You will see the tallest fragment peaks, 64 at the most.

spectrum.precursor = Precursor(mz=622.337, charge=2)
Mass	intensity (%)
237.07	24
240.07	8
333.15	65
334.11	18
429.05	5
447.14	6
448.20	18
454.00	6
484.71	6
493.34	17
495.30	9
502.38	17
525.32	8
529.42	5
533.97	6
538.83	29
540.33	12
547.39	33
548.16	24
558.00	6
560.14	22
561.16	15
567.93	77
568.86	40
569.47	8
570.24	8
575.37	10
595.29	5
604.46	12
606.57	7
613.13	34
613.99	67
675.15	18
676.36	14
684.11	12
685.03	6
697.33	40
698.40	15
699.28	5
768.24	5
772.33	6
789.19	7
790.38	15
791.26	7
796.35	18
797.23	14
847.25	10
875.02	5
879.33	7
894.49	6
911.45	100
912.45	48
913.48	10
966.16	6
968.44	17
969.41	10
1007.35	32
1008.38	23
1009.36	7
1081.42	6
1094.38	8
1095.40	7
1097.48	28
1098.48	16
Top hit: RGQILEVDGEK
Reliability: firm
Mods: none; Elemental formula: C52H90N16O19; Intensity explained: 41%; Backbone bonds with an ion: 5 of 10; Measured neutral mass: 1242.659 Da; Order not shown by the fragments: R1-E6
Assignments: b8 at 911.45; y3 at 333.15; b8 iso1 at 912.45; b6 at 697.33; prec-H2O++ at 613.13; y5 at 547.39; b10 at 1097.48; b7 at 796.35; y4 at 448.20; b9 at 968.44; b10 iso1 at 1098.48; b6 iso1 at 698.40; a5 or b10-H2O++ at 540.33; b9 iso1 at 969.41; b8-NH3 at 894.49; b9++ at 484.71; y7-NH3 at 772.33

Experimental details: The proteins underwent trypsin digestion. These are CID spectra. Fragment tolerance: 0.5 m/z.